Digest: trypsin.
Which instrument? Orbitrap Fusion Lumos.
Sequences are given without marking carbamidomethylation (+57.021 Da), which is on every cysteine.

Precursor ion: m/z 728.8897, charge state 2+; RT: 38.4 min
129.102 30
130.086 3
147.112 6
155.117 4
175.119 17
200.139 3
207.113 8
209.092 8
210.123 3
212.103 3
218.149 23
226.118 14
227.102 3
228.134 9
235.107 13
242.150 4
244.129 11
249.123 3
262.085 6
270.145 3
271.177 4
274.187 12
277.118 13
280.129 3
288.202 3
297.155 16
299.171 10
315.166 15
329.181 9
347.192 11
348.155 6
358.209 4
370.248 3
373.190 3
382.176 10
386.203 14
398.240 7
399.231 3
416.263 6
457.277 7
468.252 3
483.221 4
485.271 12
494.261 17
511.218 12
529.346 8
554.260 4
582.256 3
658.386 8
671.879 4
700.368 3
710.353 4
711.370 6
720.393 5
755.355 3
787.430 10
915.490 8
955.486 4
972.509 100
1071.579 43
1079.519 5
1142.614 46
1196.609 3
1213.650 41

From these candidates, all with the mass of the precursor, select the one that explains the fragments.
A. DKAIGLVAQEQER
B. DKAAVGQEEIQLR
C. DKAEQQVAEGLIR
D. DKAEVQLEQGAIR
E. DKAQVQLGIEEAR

B: DKAAVGQEEIQLR. How many b and y ions does each candidate match? 7 for A, 15 for B, 7 for C, 7 for D and 7 for E.

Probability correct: 99%
Annotated peaks: {"972.509": "y8", "1142.614": "y10", "1071.579": "y9", "1213.650": "y11", "175.119": "y1", "297.155": "b3-H2O", "315.166": "b3", "226.118": "b2-H2O", "386.203": "b4", "485.271": "b5", "244.129": "b2", "787.430": "y6", "299.171": "int(AAVG)", "228.134": "int(AVG)", "529.346": "y4", "915.490": "y7", "658.386": "y5", "457.277": "a5", "416.263": "y3", "955.486": "y8-NH3", "358.209": "a4", "242.150": "int(IQ)", "271.177": "y2-NH3", "227.102": "b2-NH3", "288.202": "y2", "370.248": "int(KAAV)", "200.139": "int(KA)", "399.231": "y3-NH3"}